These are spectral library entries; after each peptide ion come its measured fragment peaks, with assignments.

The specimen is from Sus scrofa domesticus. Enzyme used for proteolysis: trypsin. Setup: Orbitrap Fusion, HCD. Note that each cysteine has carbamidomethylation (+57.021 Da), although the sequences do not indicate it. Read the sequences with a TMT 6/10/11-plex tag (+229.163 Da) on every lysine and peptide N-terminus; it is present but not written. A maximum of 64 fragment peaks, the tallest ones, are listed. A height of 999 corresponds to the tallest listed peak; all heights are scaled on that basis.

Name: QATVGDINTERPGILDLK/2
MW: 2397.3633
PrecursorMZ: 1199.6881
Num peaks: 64
133.352 125
138.055 246
143.509 78
149.494 103
149.512 105
149.520 111
149.530 167
149.540 202
149.549 328
149.559 693
149.569 292
149.579 190
149.587 96
149.598 87
149.606 145
149.652 81
153.139 81
156.063 88
157.916 77
161.650 87
167.668 86
173.149 96
173.489 166
173.497 198
204.086 123
213.312 93
214.120 101
226.365 107
230.169 999 whole tag
239.373 90
255.137 101
280.892 99
300.587 97
330.233 277 a1
332.707 95
342.005 102
355.992 98
358.228 517 b1
376.276 283 y1
401.271 108 a2
429.268 179 b2
489.359 952 y2
507.836 96
530.312 513 b3
553.541 99
569.509 99
629.384 155 b4
686.405 171 b5
799.472 338 y12++
801.429 589 b6
853.496 105
884.479 106
955.510 602 b16++
967.136 120
967.262 138
984.624 218 y7
1021.570 114
1109.612 115
1177.681 121
1190.683 282 p-H2O++
1191.177 473 p-NH3++
1414.748 134 b11
1598.624 180
1598.932 211
How sure: 0.99

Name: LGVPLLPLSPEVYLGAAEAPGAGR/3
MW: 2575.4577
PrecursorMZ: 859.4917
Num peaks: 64
120.080 289
136.075 144 immonium Y
155.081 87 internal PG
173.491 241
175.119 144 y1
183.149 300 internal PL-CO
185.092 85 internal SP
186.112 84
199.107 101 internal PE-CO
211.144 257 internal PL
226.118 142 internal APG
227.102 396 internal PE
230.170 478 whole tag
248.180 147
268.165 68
280.165 101 internal PLS-H2O
288.203 85
298.176 304 internal PLS
303.177 80 y3
314.134 69 internal SPE
326.171 256 internal PEV
343.254 79 b1
361.194 72
376.275 571
400.275 139 b2
433.297 106
440.225 95 y5-NH3
457.251 386 y5
471.349 116 a3
499.344 620 b3
524.271 107 internal PLSPE
528.289 250 y6
561.326 85
567.307 100
586.412 84
588.355 588
633.871 99
645.358 96
657.331 134 y7
674.412 173
681.485 90 a5
699.424 121
701.438 124
709.480 531 b5
728.368 189 y8
745.447 392
750.408 97
751.401 74
756.446 89
794.569 123 a6
799.406 178 y9
822.565 999 b6
854.460 100
856.426 722 y10
899.517 129
909.481 71
916.527 85
917.527 85
969.511 198 y11
971.549 122
1012.603 117
1032.702 142 b8
1119.732 219 b9
1132.574 169 y12
How sure: 0.99

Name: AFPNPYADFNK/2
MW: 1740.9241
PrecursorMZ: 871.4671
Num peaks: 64
110.071 58
120.081 86 immonium F
136.076 42 immonium Y
173.149 65
173.493 331
175.119 157
175.156 40
176.160 50
186.153 43
188.160 64
212.103 76 internal PN
229.167 34
230.170 999 whole tag
233.129 51
247.129 40
248.181 307
273.212 212 a1
301.207 556 b1
301.243 60
304.161 353
313.207 40
315.260 62
332.161 34 internal PYA
343.254 127
358.265 31 y1-H2O
362.206 34
376.276 228 y1
390.202 50
420.281 232 a2
447.186 46 internal PYAD
448.276 457 b2
456.339 86
459.313 31
490.318 86 y2
511.345 33
527.375 131
540.335 34
542.286 34 y7++
588.427 32
626.443 102
631.376 64 a4
637.386 249 y3
659.370 181 b4
681.324 92
697.479 87
717.344 40
743.414 40
752.414 129 y4
768.516 36
823.449 146 y5
830.424 39
835.888 30
839.493 212
862.957 46 p-NH3++
891.487 40 a6
919.483 45 b6
922.593 30
969.480 36 y6-NH3
986.508 67 y6
1058.488 56
1083.562 199 y7
1105.544 74 b8
1197.606 36 y8
1294.657 122 y9
How sure: 0.99

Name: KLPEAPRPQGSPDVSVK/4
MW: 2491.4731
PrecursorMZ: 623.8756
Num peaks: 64
110.071 284
136.075 115
141.102 120 internal AP-CO
159.112 104
167.092 81
169.097 122 internal AP
173.493 295
175.119 186
213.087 158 internal PD
221.159 79
230.170 947 whole tag
237.168 75
248.181 638
280.220 275
294.218 343 b1++
336.762 416
350.760 352 b2++
376.276 999 y1
449.810 84
463.807 218 b4++
473.328 325
475.344 335 y2
499.326 191 b5++
531.327 151
540.658 95 b11+++
559.329 117
562.376 708 y3
587.362 75
587.428 166 b1
589.313 137
611.354 929 b13+++
617.389 262 b7-NH3++
619.873 88
644.376 103 b14+++
644.710 144 b14+++ isotope
649.347 106
661.445 394 y4
667.383 108
673.358 245
700.511 85 b2
776.473 111 y5
778.789 136
779.123 372
783.943 165 y13++
784.445 185 y13++ isotope
796.487 148
810.483 106 b11++
837.965 76
838.968 121
873.524 183 y6
896.991 360 y15++
916.525 641 b13++
926.610 78 b4
953.532 77 y16++
954.035 108 y16++ isotope
966.059 92 b14++
995.579 78
997.644 78 b5
1000.570 122
1009.573 147 b15++
1089.613 76
1090.611 97
1091.626 140
1132.538 97
How sure: 0.99

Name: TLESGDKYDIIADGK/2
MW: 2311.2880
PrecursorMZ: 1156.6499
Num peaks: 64
138.055 49
155.126 31
156.123 34
157.132 20
158.136 25
159.133 22
173.149 39
173.489 90
173.499 50
175.119 57
175.156 26
176.160 51
186.152 28
188.159 47
230.170 619 whole tag
248.181 38
287.191 39
303.223 52 a1
313.243 30
331.218 109 b1
376.276 123 y1
400.277 29
416.308 27 a2
432.294 27
433.297 999 y2
444.301 87 b2
545.349 32 a3
548.324 108 y3
573.344 137 b3
619.361 181 y4
636.355 40 internal DKY
660.376 47 b4
732.445 95 y5
734.390 140 b9++
740.942 229 y9++
759.420 57
786.450 20
790.935 69 b10++
832.425 184 b6
845.528 194 y6
847.473 50 b11++
870.481 89 y12++
874.444 23
883.000 23 b12++
895.439 20
898.424 39
935.000 20 y13++
935.507 25 y13++ isotope
940.505 107 b13++
960.554 55 y7
991.542 39 y14++
1042.067 23
1048.587 36
1078.086 41
1079.588 62
1092.540 52
1123.615 28 y8
1134.634 32
1147.644 126 p-H2O++
1189.682 20 b7
1190.691 24 b7 isotope
1467.766 74 b9
1480.867 23 y9
1481.880 37 y9 isotope
How sure: 0.99